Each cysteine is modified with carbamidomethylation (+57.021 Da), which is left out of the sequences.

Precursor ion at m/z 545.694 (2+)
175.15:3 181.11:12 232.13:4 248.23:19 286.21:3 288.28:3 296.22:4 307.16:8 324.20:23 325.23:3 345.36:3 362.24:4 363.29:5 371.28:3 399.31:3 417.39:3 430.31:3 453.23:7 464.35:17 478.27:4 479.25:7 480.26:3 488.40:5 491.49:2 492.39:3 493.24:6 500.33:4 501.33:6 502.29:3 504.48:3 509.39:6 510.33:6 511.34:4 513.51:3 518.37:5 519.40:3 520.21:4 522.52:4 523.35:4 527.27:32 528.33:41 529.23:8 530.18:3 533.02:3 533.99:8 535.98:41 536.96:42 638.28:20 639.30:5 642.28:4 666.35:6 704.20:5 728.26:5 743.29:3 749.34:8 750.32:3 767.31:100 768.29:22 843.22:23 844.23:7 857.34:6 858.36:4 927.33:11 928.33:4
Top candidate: YCECDDTK [0.99]
PTMs: only the fixed ones | Molecular formula: C42H63N11O19S2 | Calculated mass: 1089.3743 Da | Bond coverage: 6 of 7 | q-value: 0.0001 | Neutral mass: 1089.373 Da
Matched peaks: 248.23: y2, 296.22: a2, 324.20: b2, 363.29: y3, 453.23: b3, 464.35: y7^2+, 478.27: y4, 536.96: parent-H2O^2+, 638.28: y5, 639.30: y5 isotope, 728.26: b5, 749.34: y6-H2O, 767.31: y6, 768.29: y6 isotope, 843.22: b6, 844.23: b6 isotope, 927.33: y7, 928.33: y7 isotope

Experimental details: Sample source (organism): Magallana gigas. Conditions of this sample: material: gill mitochondria; extract: phosphoprotein-enriched mitochondrial proteins. The peptides come from proteins digested with trypsin. The method of fragmentation was CID. Fragment tolerance: 0.5 m/z.